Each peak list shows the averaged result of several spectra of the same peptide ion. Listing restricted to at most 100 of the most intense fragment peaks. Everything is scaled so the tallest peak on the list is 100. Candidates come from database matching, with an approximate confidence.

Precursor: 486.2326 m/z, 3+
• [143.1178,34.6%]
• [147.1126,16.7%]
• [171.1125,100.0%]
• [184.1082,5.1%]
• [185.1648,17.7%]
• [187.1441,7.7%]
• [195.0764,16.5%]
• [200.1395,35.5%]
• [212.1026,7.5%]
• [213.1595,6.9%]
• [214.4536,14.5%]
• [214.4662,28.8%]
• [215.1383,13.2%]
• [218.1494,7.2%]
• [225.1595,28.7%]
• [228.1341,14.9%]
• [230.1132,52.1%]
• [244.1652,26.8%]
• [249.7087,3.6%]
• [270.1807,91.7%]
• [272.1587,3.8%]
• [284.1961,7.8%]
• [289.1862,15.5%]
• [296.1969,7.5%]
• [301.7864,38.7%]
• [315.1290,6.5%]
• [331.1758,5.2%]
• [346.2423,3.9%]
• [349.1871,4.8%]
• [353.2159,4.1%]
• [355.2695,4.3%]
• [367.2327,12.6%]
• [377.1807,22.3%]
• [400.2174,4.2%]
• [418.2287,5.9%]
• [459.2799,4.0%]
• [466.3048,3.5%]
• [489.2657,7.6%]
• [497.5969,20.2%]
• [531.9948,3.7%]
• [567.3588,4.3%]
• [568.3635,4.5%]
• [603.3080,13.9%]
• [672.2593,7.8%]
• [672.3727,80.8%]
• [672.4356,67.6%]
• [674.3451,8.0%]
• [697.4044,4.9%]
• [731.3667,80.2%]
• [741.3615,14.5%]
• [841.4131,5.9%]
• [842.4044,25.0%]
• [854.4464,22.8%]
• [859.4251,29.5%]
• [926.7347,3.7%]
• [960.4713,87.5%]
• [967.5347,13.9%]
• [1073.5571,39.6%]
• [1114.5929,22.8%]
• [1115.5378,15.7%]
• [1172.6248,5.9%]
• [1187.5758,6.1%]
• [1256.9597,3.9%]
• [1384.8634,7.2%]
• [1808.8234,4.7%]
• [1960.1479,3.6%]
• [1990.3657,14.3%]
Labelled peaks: 171.1125 b2 | 270.1807 b3 | 731.3667 y8 | 200.1395 y2-H2O | 143.1178 a2 | 859.4251 y9 | 842.4044 y9-NH3 | 147.1126 y1 | 289.1862 y3 | 603.3080 y6 | 674.3451 y7 | 489.2657 y5 | 218.1494 y2 | 315.1290 internal NAE | 418.2287 y4 | 841.4131 y9-H2O | 400.2174 y4-H2O | 272.1587 y3-NH3
Match: VAVFT[Phospho]QGANAEAAK (prob. 0.99)
PTMs: phosphorylation on T5 | Chemical formula: C60H98N17O23P | Calculated monoisotopic mass: 1455.6759 Da | Explained intensity: 37% | Backbone bonds with an ion: 11 of 13

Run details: Derived from Escherichia coli. Ion dissociation was performed by HCD.